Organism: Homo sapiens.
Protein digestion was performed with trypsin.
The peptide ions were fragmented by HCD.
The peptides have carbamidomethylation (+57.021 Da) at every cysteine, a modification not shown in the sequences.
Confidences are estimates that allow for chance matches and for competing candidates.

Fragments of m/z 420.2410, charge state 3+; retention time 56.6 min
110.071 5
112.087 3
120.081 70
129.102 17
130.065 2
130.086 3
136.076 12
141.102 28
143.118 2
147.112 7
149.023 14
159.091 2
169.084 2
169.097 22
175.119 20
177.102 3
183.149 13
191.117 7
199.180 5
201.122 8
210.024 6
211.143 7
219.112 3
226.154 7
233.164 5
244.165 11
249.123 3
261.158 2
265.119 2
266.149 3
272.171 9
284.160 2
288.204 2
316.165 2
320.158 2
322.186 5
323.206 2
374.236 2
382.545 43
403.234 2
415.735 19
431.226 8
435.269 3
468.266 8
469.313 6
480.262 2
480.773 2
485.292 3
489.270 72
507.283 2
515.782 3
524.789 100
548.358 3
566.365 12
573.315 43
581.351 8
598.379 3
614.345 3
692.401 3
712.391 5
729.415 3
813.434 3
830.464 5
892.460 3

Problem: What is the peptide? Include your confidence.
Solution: LPAFTMLGRPR (prob. 99%)

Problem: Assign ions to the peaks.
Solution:
imm(R-NH3)	112.087
imm(F)	120.081
PA-CO internal	141.102
PA internal	169.097
y1	175.119
a2	183.149
AF-CO internal	191.117
b2	211.143
AF internal	219.112
FT internal	249.123
y2	272.171
PAF internal	316.165
AFT internal	320.158
y10^3+	382.545
y7^2+	415.735
y4-NH3	468.266
y8-H2O^2+	480.262
y4	485.292
y8^2+	489.270
y9-H2O^2+	515.782
y9^2+	524.789
y10^2+	573.315
y5-NH3	581.351
y5	598.379
y6-NH3	712.391
y6	729.415
b8-H2O	813.434
y7	830.464